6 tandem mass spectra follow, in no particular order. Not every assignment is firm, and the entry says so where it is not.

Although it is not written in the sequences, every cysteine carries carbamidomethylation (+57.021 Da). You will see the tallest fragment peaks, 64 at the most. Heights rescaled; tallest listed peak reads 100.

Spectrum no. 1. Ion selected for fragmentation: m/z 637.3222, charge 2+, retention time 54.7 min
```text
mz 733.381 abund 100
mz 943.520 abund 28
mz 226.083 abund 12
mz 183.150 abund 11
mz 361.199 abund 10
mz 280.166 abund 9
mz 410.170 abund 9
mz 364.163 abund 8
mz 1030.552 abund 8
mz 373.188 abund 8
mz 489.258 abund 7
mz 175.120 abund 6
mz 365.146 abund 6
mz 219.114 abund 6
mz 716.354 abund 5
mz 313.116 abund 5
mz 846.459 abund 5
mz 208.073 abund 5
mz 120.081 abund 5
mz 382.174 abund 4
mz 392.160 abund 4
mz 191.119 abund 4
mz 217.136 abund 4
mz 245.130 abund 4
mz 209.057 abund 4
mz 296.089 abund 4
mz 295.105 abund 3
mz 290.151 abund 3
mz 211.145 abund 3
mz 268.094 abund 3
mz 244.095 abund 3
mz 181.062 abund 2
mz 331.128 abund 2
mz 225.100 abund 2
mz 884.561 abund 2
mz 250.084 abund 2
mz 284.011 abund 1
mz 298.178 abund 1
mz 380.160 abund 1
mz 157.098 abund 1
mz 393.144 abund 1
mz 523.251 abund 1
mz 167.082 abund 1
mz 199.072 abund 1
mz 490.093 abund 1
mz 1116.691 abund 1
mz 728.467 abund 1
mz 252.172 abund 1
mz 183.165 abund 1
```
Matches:
1. Q(deam)NSPLPFQWR, moderate
2. QN(deam)SPLPFQWR, very low
Interpreted peaks for the first candidate: y1 at 175.12, y2 at 361.20, y3 at 489.26, y5 at 733.38, y6 at 846.46, y7 at 943.52, y8 at 1030.55, b2 at 244.10, b3 at 331.13, y5-NH3 at 716.35, b2-H2O at 226.08, b3-H2O at 313.12, b4-H2O at 410.17, b5-H2O at 523.25, int(PL-CO) at 183.15, int(PL) at 211.15, int(PF-CO) at 217.14, int(PF) at 245.13, int(SPL-H2O) at 280.17, int(SPL) at 298.18, int(PFQ) at 373.19, imm. F at 120.08

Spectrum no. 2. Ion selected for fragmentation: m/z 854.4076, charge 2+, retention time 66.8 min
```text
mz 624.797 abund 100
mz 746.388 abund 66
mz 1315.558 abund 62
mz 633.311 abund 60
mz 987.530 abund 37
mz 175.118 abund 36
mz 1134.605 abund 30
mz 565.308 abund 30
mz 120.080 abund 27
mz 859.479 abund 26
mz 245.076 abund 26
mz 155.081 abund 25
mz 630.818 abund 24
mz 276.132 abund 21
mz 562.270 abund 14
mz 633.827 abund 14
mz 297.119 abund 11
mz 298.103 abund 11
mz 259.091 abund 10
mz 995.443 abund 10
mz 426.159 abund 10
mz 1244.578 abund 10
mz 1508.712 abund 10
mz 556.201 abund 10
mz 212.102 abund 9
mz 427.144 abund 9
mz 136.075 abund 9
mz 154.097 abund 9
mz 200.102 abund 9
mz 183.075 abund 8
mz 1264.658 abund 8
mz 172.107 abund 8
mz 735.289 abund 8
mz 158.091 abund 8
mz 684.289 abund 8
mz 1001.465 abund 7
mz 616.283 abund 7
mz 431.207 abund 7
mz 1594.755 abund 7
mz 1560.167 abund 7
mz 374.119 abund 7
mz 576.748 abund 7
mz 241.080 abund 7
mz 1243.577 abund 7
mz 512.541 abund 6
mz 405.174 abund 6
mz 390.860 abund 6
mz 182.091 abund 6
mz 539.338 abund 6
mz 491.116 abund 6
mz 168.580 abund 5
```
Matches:
1. QADEEFQILANSWR picked at isotope +1, high
PTMs: none; Chemical formula: C75H111N21O25
Interpreted peaks: y1 at 175.12, y4 at 562.27, y5 at 633.31, y6 at 746.39, y7 at 859.48, y8 at 987.53, y9 at 1134.61, b2 at 200.10, y1-NH3 at 158.09, y3-NH3 at 431.21, y5-NH3 at 616.28, b2-H2O at 182.09, b2-NH3 at 183.08, b3-H2O at 297.12, b3-NH3 at 298.10, b4-H2O at 426.16, b4-NH3 at 427.14, a2 at 172.11, int(EE-H2O) at 241.08, int(DE) at 245.08, int(EE) at 259.09, int(FQ) at 276.13, int(DEE) at 374.12, int(EFQ) at 405.17, imm. F at 120.08

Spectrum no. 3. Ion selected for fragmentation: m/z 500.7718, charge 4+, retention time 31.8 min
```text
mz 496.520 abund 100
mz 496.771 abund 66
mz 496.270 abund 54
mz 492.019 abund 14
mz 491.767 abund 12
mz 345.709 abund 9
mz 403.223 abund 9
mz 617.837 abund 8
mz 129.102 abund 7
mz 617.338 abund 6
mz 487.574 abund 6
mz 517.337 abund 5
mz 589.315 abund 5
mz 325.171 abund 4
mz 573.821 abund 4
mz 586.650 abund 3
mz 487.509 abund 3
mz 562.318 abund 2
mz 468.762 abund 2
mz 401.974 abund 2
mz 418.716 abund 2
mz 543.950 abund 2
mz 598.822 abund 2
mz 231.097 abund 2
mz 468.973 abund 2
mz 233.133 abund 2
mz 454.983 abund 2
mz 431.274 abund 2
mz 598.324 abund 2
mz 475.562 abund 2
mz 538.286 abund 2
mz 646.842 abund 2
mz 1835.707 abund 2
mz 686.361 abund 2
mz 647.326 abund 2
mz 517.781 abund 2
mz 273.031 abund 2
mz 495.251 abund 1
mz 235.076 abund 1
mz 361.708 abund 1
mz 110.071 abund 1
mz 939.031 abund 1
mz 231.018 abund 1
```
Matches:
1. ELKGTTHSLLDDKMQKR, very high
PTMs: none; Chemical formula: C84H146N26O28S
Interpreted peaks: y3 at 431.27, y4 at 562.32, y5^2+ at 345.71, y6^2+ at 403.22, y9^2+ at 573.82, y10^2+ at 617.34, y14^3+ at 543.95, y15^3+ at 586.65, b11^2+ at 598.32, b8-H2O^2+ at 418.72, b11-H2O^2+ at 589.32, b12-H2O^2+ at 646.84, b12-NH3^2+ at 647.33, precursor-H2O^4+ at 496.27, precursor-NH3^4+ at 496.52, imm. H at 110.07, precursor-NH3^4+ isotope at 496.77, b11^2+ isotope at 598.82, y10^2+ isotope at 617.84

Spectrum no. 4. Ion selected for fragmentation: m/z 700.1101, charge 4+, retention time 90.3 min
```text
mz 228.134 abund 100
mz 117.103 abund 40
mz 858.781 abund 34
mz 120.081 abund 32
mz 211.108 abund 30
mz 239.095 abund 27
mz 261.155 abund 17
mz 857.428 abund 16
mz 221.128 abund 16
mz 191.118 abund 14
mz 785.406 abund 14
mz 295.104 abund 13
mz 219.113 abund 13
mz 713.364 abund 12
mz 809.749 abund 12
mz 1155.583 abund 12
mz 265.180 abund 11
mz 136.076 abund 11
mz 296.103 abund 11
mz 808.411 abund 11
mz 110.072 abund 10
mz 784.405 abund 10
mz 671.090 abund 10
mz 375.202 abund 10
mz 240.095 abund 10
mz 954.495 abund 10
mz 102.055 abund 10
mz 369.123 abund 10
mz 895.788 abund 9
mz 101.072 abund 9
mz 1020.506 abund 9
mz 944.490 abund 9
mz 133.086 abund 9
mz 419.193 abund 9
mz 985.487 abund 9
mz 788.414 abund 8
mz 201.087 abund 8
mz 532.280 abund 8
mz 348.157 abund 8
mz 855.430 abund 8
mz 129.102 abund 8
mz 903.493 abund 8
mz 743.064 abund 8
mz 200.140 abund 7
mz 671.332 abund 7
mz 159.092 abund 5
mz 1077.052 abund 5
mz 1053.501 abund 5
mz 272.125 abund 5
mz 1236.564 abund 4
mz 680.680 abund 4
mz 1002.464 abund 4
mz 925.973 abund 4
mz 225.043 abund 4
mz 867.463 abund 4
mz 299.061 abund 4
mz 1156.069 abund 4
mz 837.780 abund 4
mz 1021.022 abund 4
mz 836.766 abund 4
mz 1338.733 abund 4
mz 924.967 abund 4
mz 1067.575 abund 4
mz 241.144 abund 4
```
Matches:
1. VQFAEALATHILSLATEM(ox)AASHLDNK, high
PTMs: oxidation on M18; Chemical formula: C122H197N33O40S
Interpreted peaks: y2 at 261.16, y8 at 855.43, y9 at 1002.46, y23^3+ at 808.41, y24^3+ at 857.43, b2 at 228.13, b3 at 375.20, y1-H2O at 129.10, y17-H2O^2+ at 924.97, b2-NH3 at 211.11, a2 at 200.14, int(AEA) at 272.13, int(FAE) at 348.16, int(FAEA) at 419.19, imm. Q at 101.07, imm. E at 102.06, imm. H at 110.07, imm. F at 120.08

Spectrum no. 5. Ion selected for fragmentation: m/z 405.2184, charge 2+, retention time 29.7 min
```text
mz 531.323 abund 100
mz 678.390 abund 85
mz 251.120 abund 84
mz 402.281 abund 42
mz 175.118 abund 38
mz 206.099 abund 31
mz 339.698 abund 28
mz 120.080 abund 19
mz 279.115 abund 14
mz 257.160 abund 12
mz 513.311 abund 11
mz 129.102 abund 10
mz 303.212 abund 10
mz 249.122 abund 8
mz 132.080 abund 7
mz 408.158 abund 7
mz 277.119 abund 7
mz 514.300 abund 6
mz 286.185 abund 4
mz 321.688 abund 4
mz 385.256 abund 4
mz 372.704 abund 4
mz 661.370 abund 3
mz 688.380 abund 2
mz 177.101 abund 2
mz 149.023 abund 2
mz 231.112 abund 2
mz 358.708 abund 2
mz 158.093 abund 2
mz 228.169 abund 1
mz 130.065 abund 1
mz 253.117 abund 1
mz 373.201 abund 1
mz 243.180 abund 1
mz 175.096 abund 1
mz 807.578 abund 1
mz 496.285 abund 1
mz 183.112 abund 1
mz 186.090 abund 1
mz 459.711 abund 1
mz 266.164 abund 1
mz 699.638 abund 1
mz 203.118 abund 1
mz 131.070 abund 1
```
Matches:
1. MFEVKR, very high
PTMs: none; Chemical formula: C36H60N10O9S
Interpreted peaks: y1 at 175.12, y2 at 303.21, y3 at 402.28, y4 at 531.32, y4^2+ at 266.16, y5 at 678.39, y5^2+ at 339.70, b2 at 279.12, b3 at 408.16, y1-NH3 at 158.09, y2-NH3 at 286.19, y3-NH3 at 385.26, y4-H2O at 513.31, y4-NH3 at 514.30, y4-H2O^2+ at 257.16, y5-NH3 at 661.37, a2 at 251.12, int(VK) at 228.17, int(FE-CO) at 249.12, int(FE) at 277.12, imm. F at 120.08

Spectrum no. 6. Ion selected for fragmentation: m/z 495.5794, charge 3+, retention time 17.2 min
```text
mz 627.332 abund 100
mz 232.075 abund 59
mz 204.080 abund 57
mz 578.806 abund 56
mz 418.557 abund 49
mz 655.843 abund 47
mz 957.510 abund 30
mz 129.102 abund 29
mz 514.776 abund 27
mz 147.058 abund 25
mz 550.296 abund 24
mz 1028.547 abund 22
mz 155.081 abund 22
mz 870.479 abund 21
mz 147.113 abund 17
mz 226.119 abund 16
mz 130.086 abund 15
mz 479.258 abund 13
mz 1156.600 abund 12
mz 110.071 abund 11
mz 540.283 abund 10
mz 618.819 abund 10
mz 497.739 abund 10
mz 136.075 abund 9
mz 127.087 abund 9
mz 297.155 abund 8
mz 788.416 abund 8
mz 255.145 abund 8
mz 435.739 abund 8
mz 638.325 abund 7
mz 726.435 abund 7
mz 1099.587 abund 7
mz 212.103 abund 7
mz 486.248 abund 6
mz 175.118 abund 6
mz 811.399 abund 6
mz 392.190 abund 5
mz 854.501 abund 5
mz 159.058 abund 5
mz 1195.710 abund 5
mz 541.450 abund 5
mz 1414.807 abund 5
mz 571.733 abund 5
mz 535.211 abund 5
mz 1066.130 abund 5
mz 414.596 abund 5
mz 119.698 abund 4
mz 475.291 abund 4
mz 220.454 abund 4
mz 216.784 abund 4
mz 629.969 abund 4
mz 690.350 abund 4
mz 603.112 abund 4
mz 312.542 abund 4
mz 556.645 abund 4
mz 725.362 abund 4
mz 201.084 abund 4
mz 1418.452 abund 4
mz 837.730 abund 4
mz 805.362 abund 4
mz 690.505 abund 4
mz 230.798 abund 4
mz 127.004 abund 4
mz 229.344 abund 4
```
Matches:
1. (carb)-MGPGAASGGERPNLK, very high
PTMs: carbamylation on the N-terminus; Chemical formula: C60H101N21O21S
Interpreted peaks: y1 at 147.11, y8 at 870.48, y8^2+ at 435.74, y9 at 957.51, y9^2+ at 479.26, y10 at 1028.55, y10^2+ at 514.78, y11 at 1099.59, y11^2+ at 550.30, y12 at 1156.60, y12^2+ at 578.81, y13^2+ at 627.33, y13^3+ at 418.56, y14^2+ at 655.84, b2 at 232.08, y1-H2O at 129.10, y1-NH3 at 130.09, y13-NH3^2+ at 618.82, a1 at 147.06, a2 at 204.08, int(GP-CO) at 127.09, int(GP) at 155.08, int(PN) at 212.10, int(PGA) at 226.12, int(PGAA) at 297.16

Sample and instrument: The sample was taken from Homo sapiens. Digestion of the proteins employed trypsin. Peptide fragmentation: HCD.